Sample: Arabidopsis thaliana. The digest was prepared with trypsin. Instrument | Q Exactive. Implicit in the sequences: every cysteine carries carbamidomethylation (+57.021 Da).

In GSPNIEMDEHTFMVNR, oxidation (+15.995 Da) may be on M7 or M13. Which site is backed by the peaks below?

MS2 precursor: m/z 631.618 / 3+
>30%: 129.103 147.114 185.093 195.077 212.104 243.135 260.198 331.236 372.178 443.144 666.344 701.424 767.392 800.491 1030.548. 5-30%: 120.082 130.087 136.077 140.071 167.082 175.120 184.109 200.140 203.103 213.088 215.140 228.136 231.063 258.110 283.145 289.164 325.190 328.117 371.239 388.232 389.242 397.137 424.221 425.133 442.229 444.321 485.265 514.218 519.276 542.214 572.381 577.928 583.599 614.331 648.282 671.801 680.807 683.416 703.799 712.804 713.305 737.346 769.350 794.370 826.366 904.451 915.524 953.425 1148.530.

M7 carries the modification: GSPNIEM(+15.99)DEHTFMVNR. The ion evidence from y4 at 519.276, y5 at 666.344 and y6 at 767.392 matches a modified M7 and not a modification on M13.

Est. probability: 99%
Interpreted peaks: 767.392 (y6) | 666.344 (y5) | 519.276 (y4) | 175.120 (y1) | 904.451 (y7) | 120.082 (immonium F) | 769.350 (y12^2) | 713.305 (y11^2 13C) | 712.804 (y11^2) | 826.366 (y13^2) | 648.282 (y10^2) | 680.807 (y11-CH4SO^2) | 583.599 (y14^3) | 794.370 (y13-CH4SO^2) | 1148.530 (y9) | 703.799 (y11-H2O^2) | 325.190 (internal PNI) | 388.232 (y3) | 737.346 (y12-CH4SO^2) | 289.164 (y2)